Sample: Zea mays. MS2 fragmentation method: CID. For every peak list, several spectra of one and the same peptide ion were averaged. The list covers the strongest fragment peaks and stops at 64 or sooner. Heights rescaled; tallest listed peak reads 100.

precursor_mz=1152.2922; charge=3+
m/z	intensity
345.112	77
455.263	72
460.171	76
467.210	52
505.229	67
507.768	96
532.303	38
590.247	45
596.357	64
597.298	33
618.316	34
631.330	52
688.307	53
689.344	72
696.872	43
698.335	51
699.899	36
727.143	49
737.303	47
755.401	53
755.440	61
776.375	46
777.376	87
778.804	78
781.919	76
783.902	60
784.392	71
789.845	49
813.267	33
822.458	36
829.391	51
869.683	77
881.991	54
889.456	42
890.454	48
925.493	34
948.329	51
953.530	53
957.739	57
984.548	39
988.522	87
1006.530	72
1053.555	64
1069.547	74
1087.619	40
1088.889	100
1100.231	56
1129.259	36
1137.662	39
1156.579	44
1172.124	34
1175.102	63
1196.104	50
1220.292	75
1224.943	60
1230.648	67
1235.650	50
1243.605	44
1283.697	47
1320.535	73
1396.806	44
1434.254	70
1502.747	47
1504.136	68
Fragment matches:
| m/z | ion |
|---|---|
| 505.23 | y4+ |
| 618.32 | y5+ |
| 689.34 | y6+ |
| 776.38 | y7+ |
| 889.46 | y8+ |
| 988.52 | y9+ |
| 783.90 | y14++ |
| 953.53 | b9+ |
| 784.39 | y14++ isotope |
Best hit: IVPVWSTGIIYYVAVVQQSTYVVLSALQSDR
Probability: 90%
Mods: none
Elemental formula: C161H252N38O46
Monoisotopic mass: 3453.8548 Da
Share of listed intensity explained: 15%
Backbone bonds with an ion: 8 of 30
Order not shown by the fragments: I1-I9, I10-Q17, Q18-V22, Q28-R31